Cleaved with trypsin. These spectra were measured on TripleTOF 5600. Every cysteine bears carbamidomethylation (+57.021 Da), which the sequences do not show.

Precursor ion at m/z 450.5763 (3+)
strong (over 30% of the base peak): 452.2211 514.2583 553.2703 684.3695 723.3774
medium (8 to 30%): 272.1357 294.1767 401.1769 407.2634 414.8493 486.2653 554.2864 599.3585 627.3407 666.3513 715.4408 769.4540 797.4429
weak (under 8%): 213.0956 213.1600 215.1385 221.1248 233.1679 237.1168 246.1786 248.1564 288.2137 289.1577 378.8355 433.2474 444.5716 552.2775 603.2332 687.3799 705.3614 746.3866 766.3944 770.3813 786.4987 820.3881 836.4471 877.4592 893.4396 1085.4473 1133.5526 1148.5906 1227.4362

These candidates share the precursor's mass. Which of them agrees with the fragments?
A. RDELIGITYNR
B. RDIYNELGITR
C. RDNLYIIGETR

Answer: A (RDELIGITYNR). The matched b and y ions number 12 for A, 1 for B and 1 for C.

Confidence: near certain, 99%
Labelled peaks: 289.1577 [y2], 452.2211 [y3], 553.2703 [y4], 666.3513 [y5], 723.3774 [y6], 836.4471 [y7], 272.1357 [b2], 401.1769 [b3], 514.2583 [b4], 627.3407 [b5], 684.3695 [b6], 797.4429 [b7], 705.3614 [y6-H2O], 486.2653 [a4], 769.4540 [a7], 444.5716 [precursor-H2O^3], 215.1385 [internal-IT]